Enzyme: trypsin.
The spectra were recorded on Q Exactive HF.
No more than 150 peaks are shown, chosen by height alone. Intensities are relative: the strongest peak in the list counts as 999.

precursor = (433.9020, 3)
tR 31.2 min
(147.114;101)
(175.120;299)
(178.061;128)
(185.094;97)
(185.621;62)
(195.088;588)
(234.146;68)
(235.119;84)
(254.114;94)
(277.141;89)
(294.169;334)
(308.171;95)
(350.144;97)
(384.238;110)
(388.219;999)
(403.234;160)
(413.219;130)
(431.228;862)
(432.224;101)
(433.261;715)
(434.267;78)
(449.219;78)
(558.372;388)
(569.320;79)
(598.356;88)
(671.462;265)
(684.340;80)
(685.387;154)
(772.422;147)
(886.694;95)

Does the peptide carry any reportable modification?
No, nothing to report.

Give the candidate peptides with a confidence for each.
RHHPSSPLPGSK [high, 99%]

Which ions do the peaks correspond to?
y1 147.114 | y2 234.146 | y4 388.219 | y6 598.356 | y7 685.387 | y8 772.422 | b2 294.169 | b3 431.228 | b2-NH3 277.141 | b3-H2O 413.219 | b6-H2O 684.340 | a3 403.234 | internal PS 185.094 | internal HP 235.119

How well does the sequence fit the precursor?
A theoretical m/z of 433.9021 puts the error at -0.2 ppm.